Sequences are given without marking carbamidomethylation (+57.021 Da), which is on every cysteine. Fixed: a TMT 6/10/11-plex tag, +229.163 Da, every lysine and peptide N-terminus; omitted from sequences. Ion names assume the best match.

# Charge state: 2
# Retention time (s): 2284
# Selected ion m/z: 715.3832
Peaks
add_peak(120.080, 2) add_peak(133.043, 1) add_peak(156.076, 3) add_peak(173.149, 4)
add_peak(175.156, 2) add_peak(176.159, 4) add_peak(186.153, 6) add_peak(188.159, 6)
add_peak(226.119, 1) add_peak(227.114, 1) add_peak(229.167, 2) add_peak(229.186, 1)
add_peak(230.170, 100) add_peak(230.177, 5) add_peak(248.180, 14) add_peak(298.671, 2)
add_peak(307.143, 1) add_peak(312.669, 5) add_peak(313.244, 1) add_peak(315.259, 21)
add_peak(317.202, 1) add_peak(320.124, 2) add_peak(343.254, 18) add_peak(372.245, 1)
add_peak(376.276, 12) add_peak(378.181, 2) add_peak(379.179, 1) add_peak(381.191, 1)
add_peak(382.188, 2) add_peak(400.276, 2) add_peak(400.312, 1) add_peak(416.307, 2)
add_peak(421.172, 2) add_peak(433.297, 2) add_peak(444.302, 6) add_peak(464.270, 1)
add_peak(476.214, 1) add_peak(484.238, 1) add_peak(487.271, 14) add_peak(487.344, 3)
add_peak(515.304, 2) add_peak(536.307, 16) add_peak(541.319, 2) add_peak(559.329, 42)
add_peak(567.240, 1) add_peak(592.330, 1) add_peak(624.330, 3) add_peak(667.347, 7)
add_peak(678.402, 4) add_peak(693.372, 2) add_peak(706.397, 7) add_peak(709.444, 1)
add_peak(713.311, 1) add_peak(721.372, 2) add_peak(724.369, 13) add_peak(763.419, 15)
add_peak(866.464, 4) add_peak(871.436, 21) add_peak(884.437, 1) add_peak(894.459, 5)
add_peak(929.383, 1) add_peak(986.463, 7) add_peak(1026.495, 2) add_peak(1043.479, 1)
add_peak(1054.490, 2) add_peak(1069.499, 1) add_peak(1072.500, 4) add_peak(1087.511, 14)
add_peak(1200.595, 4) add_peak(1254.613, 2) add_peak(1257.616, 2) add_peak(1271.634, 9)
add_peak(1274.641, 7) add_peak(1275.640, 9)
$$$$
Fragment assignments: 376.276 = y1, 536.307 = y2, 667.347 = y3, 724.369 = y4, 871.436 = y5, 986.463 = y6, 1087.511 = y7, 343.254 = b1, 444.302 = b2, 559.329 = b3, 706.397 = b4, 763.419 = b5, 894.459 = b6, 1054.490 = b7, 1069.499 = y7-18, 541.319 = b3-18, 315.259 = a1, 416.307 = a2, 678.402 = a4, 866.464 = a6, 1026.495 = a7, 320.124 = internal DFG, 421.172 = internal TDFG, 120.080 = Imm-F, 133.043 = Imm-C(cam), 230.170 = tag ion
Assignment: ITDFGMCK
Match confidence: confident
Also possible: none
PTMs: only the fixed ones
Calculated mass: 1428.7511 Da
Error: +0.5 ppm
Explained intensity: 69%
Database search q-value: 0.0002
Protein's organism: Rattus norvegicus
Precursor neutral mass: 1428.752 Da
Apparently also in the isolation window: SFQEYLGK, 2+, precursor 715.41. Ions: 433.297 = y2, 464.270 = b2, 592.330 = b3, 709.444 = y4, 721.372 = b4, 884.437 = b5

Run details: The material is from Rattus norvegicus. The sample: material: whole brain. The protein sample was treated with trypsin for digestion. Instrument: Orbitrap Fusion, HCD.